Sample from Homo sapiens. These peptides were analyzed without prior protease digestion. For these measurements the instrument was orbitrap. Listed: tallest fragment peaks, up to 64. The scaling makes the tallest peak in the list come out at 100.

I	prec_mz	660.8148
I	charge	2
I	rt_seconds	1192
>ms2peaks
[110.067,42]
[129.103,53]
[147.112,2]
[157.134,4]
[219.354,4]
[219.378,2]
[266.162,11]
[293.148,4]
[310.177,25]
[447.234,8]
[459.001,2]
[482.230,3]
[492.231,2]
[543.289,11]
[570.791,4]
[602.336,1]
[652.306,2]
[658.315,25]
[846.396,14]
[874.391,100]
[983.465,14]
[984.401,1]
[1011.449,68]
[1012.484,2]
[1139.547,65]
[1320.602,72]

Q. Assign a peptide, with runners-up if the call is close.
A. ALRSDDSEHKY (almost certain)

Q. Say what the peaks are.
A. 874.391: b8 | 1011.449: b9 | 1139.547: b10 | 658.315: b6 | 310.177: y2 | 846.396: a8 | 266.162: int(HK) | 543.289: b5 | 447.234: y3 | 293.148: y2-NH3 | 157.134: a2

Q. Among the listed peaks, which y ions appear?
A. y2 and y3.

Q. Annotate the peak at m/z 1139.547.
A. The peak at m/z 1139.547 is the ion b10, which here means the first 10 residues (ALRSDDSEHK), charge 1+.

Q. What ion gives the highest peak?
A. It is b8 at m/z 874.391: the first 8 residues (ALRSDDSE), charge 1+.